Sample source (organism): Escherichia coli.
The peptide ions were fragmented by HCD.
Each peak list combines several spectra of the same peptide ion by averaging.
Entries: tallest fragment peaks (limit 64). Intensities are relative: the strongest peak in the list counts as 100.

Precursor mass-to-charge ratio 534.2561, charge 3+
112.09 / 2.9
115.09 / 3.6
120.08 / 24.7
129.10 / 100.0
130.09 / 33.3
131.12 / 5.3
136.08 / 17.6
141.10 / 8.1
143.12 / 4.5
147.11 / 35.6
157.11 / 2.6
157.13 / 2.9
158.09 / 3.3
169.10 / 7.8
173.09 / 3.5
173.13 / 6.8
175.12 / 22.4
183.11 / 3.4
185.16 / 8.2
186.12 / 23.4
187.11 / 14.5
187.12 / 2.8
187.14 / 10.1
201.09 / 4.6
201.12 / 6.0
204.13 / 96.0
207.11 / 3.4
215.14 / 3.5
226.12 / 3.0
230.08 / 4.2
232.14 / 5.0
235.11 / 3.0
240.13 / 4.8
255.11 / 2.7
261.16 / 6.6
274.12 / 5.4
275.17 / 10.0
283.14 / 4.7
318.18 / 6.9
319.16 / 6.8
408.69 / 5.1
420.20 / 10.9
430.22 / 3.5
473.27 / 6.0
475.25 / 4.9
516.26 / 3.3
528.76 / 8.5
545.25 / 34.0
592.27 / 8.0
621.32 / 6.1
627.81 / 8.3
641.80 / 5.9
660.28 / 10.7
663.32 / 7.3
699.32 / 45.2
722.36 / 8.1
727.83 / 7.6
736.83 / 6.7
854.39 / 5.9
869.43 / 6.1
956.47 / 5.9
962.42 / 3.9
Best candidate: LC(cam)RDDRYFGVDGK
How sure: high, 99%
Alternative assignments: -
Formula: C68H105N21O22S
Calculated monoisotopic mass: 1599.7464 Da
Source protein: Uncharacterized protein YcgJ (ycgJ, P76001)
Position in protein: 92-104
Order not fixed by the main ion series: L1-C2, Y7-F8
Fragment assignments:
112.09 → imm. R-NH3
120.08 → imm. F
129.10 → y1-H2O
130.09 → y1-NH3
136.08 → imm. Y
147.11 → y1
186.12 → y2-H2O
187.11 → y2-NH3
187.12 → y2-H2O M+1
204.13 → y2
274.12 → b2
319.16 → y3
408.69 → b6(2+)
430.22 → b3
475.25 → y5
528.76 → y9(2+)
545.25 → b4
592.27 → b9(2+)
641.80 → b10(2+)
660.28 → b5
699.32 → b11(2+)
727.83 → b12(2+)
962.42 → b7-NH3